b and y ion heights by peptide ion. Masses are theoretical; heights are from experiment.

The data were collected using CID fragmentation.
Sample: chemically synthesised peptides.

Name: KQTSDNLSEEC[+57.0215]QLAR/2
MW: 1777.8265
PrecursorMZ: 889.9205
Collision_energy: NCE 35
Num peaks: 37
246.16 1 y2+
257.16 2 b2+
358.21 2 b3+
359.24 5 y3+
394.20 1 b7++
445.24 1 b4+
453.21 1 y7++
487.30 6 y4+
502.24 1 b9++
553.27 1 y9++
560.27 23 b5+
610.29 1 y10++
647.33 32 y5+
667.80 1 y11++
674.31 4 b6+
711.32 2 y12++
761.84 1 y13++
767.35 1 b13++
776.37 38 y6+
787.39 14 b7+
802.86 1 b14++
825.87 11 y14++
874.43 5 b8+
905.41 29 y7+
992.45 100 y8+
1003.47 10 b9+
1105.53 28 y9+
1132.51 10 b10+
1219.57 77 y10+
1292.54 2 b11+
1334.60 15 y11+
1420.60 3 b12+
1421.63 26 y12+
1522.68 52 y13+
1533.68 4 b13+
1604.72 7 b14+
1650.74 5 y14+

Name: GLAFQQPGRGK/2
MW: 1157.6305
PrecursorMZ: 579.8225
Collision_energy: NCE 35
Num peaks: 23
171.11 3 b2+
204.13 3 y2+
242.15 12 b3+
360.24 2 y3+
385.72 1 y7++
389.22 5 b4+
417.26 4 y4+
459.25 36 y8++
478.26 1 b9++
494.77 39 y9++
506.77 1 b10++
514.31 100 y5+
517.28 7 b5+
551.31 5 y10++
642.37 42 y6+
645.34 12 b6+
742.39 2 b7+
770.43 25 y7+
799.41 1 b8+
917.50 12 y8+
955.51 10 b9+
988.53 7 y9+
1012.53 5 b10+

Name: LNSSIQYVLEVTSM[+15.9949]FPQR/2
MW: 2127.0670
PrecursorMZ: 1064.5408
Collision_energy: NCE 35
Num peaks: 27
400.23 31 y3+
515.28 2 b5+
547.30 66 y4+
643.34 8 b6+
694.33 22 y5+
743.37 2 y12++
781.37 62 y6+
807.40 2 y13++
882.41 100 y7+
905.47 21 b8+
907.46 7 y15++
950.98 6 y16++
981.48 43 y8+
1008.00 11 y17++
1018.56 19 b9+
1110.52 66 y9+
1147.60 12 b10+
1223.61 65 y10+
1246.67 20 b11+
1322.68 21 y11+
1347.72 8 b12+
1434.75 10 b13+
1485.74 21 y12+
1581.78 11 b14+
1613.80 23 y13+
1728.85 23 b15+
1953.96 4 b17+

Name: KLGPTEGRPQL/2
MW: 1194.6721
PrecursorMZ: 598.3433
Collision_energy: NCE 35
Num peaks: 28
242.19 8 b2+
249.16 1 b5++
260.16 1 y2+
299.21 4 b3+
342.19 1 b7++
350.19 1 y6++
357.21 9 y3+
396.26 1 b4+
400.72 1 y7++
420.24 1 b8++
449.24 21 y8++
468.77 9 b9++
477.75 11 y9++
497.31 2 b5+
513.31 2 y4+
532.80 11 b10++
534.30 17 y10++
570.34 36 y5+
626.35 9 b6+
683.37 1 b7+
699.38 14 y6+
800.43 10 y7+
839.47 10 b8+
897.48 27 y8+
936.53 4 b9+
954.50 100 y9+
1064.58 1 b10+
1067.58 41 y10+

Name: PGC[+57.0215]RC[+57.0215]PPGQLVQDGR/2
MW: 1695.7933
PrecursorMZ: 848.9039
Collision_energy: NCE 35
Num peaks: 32
315.11 3 b3+
347.17 3 y3+
408.22 1 y7++
413.18 2 b7++
471.21 10 b4+
475.23 4 y4+
485.26 1 y9++
505.72 3 b9++
533.79 1 y10++
562.26 4 b10++
574.29 8 y5+
611.79 2 b11++
631.24 11 b5+
687.38 7 y6+
691.85 11 y12++
728.30 3 b6+
733.34 6 b13++
771.87 9 y13++
800.38 3 y14++
815.44 3 y7+
825.35 4 b7+
872.46 4 y8+
882.37 3 b8+
969.51 8 y9+
1010.43 7 b9+
1066.56 59 y10+
1123.51 6 b10+
1222.58 7 b11+
1226.59 18 y11+
1350.64 7 b12+
1465.67 100 b13+
1522.69 5 b14+

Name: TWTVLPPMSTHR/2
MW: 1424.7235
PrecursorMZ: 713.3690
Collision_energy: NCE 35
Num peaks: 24
288.13 7 b2+
312.18 1 y2+
389.18 3 b3+
413.21 9 y7++
413.23 9 y3+
469.75 1 y8++
488.25 7 b4+
500.26 3 y4+
519.28 1 y9++
601.33 21 b5+
626.31 2 b11++
631.30 1 y5+
698.39 3 b6+
728.35 3 y6+
795.44 1 b7+
825.40 100 y7+
926.48 1 b8+
938.49 13 y8+
1013.51 1 b9+
1037.56 3 y9+
1114.56 1 b10+
1138.60 3 y10+
1251.62 1 b11+
1324.68 1 y11+

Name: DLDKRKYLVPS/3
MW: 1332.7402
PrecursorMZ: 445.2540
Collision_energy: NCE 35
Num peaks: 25
203.10 51 y2+
229.12 10 b2+
236.62 1 b4++
302.17 1 y3+
314.67 1 b5++
344.15 15 b3+
378.72 3 b6++
415.26 1 y4+
431.76 1 y7++
460.25 1 b7++
472.24 1 b4+
516.80 5 b8++
553.32 11 y9++
566.33 100 b9++
578.32 1 y5+
609.86 1 y10++
614.86 4 b10++
628.34 1 b5+
706.41 1 y6+
756.44 1 b6+
862.51 1 y7+
919.50 1 b7+
990.61 1 y8+
1032.58 1 b8+
1131.65 1 b9+

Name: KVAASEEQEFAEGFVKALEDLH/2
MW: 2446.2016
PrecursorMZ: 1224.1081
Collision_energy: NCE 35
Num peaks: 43
370.24 2 b4+
384.19 10 y3+
457.28 5 b5+
513.23 17 y4+
586.32 17 b6+
626.31 20 y5+
629.33 4 y11++
660.31 1 b12++
688.82 11 b13++
697.35 44 y6+
715.36 24 b7+
738.38 4 y13++
762.35 5 b14++
825.45 60 y7+
843.42 28 b8+
911.45 5 b17++
924.51 36 y8+
931.45 2 y16++
968.00 7 b18++
972.46 40 b9+
995.97 5 y17++
1032.52 11 b19++
1071.58 20 y9+
1075.01 15 y19++
1090.03 27 b20++
1119.53 47 b10+
1128.60 100 y10+
1160.06 11 y21++
1190.57 47 b11+
1257.65 26 y11+
1319.61 68 b12+
1328.68 32 y12+
1376.63 11 b13+
1475.75 37 y13+
1523.70 26 b14+
1604.80 20 y14+
1622.77 46 b15+
1732.85 6 y15+
1750.86 14 b16+
1821.90 7 b17+
1861.90 8 y16+
1934.99 7 b18+
1990.94 2 y17+

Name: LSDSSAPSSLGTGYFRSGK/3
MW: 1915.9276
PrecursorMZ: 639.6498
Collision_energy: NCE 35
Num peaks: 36
201.12 4 b2+
204.13 1 y2+
224.14 1 y4++
291.17 1 y3+
316.15 2 b3+
379.20 1 y6++
403.18 3 b4+
447.27 1 y4+
458.24 1 y8++
486.75 1 y9++
490.21 2 b5+
543.29 4 y10++
561.25 5 b6+
586.81 1 y11++
594.34 1 y5+
630.32 7 y12++
658.30 1 b7+
678.85 22 y13++
714.37 15 y14++
745.34 1 b8+
757.88 14 y15++
801.40 28 y16++
813.89 1 b16++
814.42 1 y7+
832.37 1 b9+
858.91 100 y17++
885.92 1 b18++
902.43 38 y18++
945.45 1 b10+
972.49 1 y9+
1002.47 1 b11+
1103.52 1 b12+
1160.54 1 b13+
1172.61 1 y11+
1259.64 1 y12+
1514.76 1 y15+

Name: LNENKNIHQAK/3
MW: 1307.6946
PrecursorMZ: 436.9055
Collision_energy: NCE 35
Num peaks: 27
147.11 5 y1+
218.15 5 y2+
228.13 20 b2+
242.14 7 y4++
298.68 5 y5++
300.16 1 b5++
346.21 14 y3+
355.70 12 y6++
357.18 17 b3+
357.18 17 b6++
413.72 8 b7++
419.75 48 y7++
471.22 3 b4+
476.77 38 y8++
482.25 13 b8++
483.27 33 y4+
541.29 96 y9++
581.80 31 b10++
596.35 8 y5+
598.31 100 y10++
599.31 90 b5+
710.39 7 y6+
713.36 8 b6+
826.44 4 b7+
838.49 1 y7+
952.53 1 y8+
963.50 1 b8+

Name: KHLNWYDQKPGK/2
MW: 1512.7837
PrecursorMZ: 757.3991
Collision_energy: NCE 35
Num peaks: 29
266.16 2 b2+
301.19 20 y3+
336.69 1 y6++
379.25 3 b3+
429.28 4 y4+
479.23 1 b7++
493.29 2 b4+
511.26 1 y8++
543.26 1 b8++
557.34 25 y5+
568.28 1 y9++
607.31 3 b9++
624.82 2 y10++
655.84 2 b10++
672.37 5 y6+
679.37 4 b5+
684.35 17 b11++
693.35 100 y11++
835.43 7 y7+
842.43 4 b6+
957.46 46 b7+
1021.51 7 y8+
1085.52 10 b8+
1135.55 12 y9+
1213.61 28 b9+
1248.64 11 y10+
1310.66 1 b10+
1367.69 1 b11+
1385.70 1 y11+